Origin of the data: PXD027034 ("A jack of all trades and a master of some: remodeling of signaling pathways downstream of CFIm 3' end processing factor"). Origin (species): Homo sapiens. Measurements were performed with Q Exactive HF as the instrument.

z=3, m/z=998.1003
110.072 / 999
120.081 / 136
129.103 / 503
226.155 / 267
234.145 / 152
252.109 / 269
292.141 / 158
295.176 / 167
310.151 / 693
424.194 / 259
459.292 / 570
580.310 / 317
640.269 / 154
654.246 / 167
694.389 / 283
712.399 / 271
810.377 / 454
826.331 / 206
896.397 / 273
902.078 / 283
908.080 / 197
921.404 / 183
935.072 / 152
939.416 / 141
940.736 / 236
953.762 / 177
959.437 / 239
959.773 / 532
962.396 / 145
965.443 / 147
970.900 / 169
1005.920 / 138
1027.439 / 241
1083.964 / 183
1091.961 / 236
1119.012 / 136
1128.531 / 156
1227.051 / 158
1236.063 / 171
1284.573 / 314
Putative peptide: not identified
Observed mass: 2991.279 Da